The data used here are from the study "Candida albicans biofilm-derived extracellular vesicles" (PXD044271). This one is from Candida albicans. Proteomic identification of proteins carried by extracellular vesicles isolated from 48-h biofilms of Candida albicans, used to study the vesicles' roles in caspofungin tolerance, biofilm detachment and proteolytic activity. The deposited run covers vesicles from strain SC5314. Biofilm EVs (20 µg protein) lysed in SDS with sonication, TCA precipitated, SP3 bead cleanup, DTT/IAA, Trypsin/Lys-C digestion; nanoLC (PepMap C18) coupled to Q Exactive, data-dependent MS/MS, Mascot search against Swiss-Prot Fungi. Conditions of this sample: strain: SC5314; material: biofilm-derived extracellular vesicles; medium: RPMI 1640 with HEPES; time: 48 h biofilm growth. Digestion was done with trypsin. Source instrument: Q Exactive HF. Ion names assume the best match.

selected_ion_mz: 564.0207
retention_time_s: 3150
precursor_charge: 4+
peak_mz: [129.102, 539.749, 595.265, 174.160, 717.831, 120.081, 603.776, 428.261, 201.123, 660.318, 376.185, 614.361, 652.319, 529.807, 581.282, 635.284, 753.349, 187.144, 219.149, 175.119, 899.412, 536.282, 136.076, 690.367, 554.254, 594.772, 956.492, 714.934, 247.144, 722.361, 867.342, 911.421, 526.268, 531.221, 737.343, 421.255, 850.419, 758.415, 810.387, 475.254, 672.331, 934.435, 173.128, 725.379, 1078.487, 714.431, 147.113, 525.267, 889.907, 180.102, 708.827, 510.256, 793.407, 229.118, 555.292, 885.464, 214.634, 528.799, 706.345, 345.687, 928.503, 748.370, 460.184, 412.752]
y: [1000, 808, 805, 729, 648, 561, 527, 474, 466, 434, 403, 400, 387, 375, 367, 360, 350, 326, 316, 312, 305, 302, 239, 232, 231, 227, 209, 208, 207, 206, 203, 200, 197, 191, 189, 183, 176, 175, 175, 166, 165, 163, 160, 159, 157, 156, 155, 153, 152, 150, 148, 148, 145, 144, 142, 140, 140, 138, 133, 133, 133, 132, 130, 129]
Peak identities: 147.113 is y1 +K, 690.367 is y5, 345.687 is y5++, 1078.487 is y9, 539.749 is y9++, 603.776 is y10++ +Q, 660.318 is y11++ +L, 717.831 is y12++ +D, 753.349 is y13++ +A, 889.907 is y15++ +C[Carbamidomethyl]L, 247.144 is b2 +VF, 376.185 is b3 +E, 475.254 is b4 +V, 635.284 is b5 +C[Carbamidomethyl], 748.370 is b6 +L, 934.435 is b8 +AD, 129.102 is y1-H2O, 536.282 is y4-NH3, 594.772 is y10-H2O++, 595.265 is y10-NH3++, 708.827 is y12-H2O++, 219.149 is a2, 201.123 is internal EV-CO, 229.118 is internal EV, 460.184 is internal C[Carbamidomethyl]LAD, 120.081 is immonium F, 136.076 is immonium Y
Proposed peptide: VFEVC[Carbamidomethyl]LADLQGSEDHSYRK
P(correct): 0.99
Runners-up: -
Mods: carbamidomethylation on C5
Theoretical neutral mass: 2252.0532 Da
Mass error: +0.2 ppm
Backbone bonds with an ion: 11 of 18
Neutral mass: 2252.054 Da
Stretches of unproven order: V1-F2, G11-D14, H15-R18